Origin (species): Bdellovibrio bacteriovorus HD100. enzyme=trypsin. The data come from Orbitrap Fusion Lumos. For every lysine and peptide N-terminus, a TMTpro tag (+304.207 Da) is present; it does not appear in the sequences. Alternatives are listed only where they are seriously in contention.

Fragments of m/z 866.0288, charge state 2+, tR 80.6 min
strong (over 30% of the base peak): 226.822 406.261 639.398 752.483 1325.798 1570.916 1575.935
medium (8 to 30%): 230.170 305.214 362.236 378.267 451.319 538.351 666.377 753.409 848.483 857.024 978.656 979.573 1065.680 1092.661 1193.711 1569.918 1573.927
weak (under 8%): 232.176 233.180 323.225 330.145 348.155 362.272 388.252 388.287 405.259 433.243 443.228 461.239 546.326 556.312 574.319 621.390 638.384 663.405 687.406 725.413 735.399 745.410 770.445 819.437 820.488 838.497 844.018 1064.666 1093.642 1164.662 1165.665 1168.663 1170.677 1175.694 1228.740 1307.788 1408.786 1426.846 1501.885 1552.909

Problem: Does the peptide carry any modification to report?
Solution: No modifications to list.

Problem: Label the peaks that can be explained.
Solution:
| m/z | ion |
|---|---|
| 305.21 | cleaved tag |
| 330.15 | PYS-H2O internal |
| 348.16 | PYS internal |
| 378.27 | a1 |
| 406.26 | b1 |
| 451.32 | y1 |
| 461.24 | PYSI internal |
| 538.35 | y2 |
| 574.32 | PYSIL internal |
| 621.39 | y3-H2O |
| 638.38 | a3 |
| 639.40 | y3 |
| 663.41 | y9(2+) |
| 666.38 | b3 |
| 687.41 | PYSILL internal |
| 725.41 | a4 |
| 735.40 | b4-H2O |
| 752.48 | y4 |
| 753.41 | b4 |
| 848.48 | b5-H2O |
| 857.02 | parent-H2O(2+) |
| 978.66 | y6 |
| 979.57 | b6 |
| 1064.67 | a7 |
| 1065.68 | y7 |
| 1092.66 | b7 |
| 1175.69 | b8-H2O |
| 1193.71 | b8 |
| 1228.74 | y8 |
| 1307.79 | y9-H2O |
| 1325.80 | y9 |

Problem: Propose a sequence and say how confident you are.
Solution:
1) TPYSILLTSK - very strong

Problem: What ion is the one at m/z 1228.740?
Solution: Ion: y8. m/z: 1228.740. Corresponds to the last 8 residues (YSILLTSK), charge 1+.

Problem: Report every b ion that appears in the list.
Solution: b1, b3, b4, b6, b7 and b8.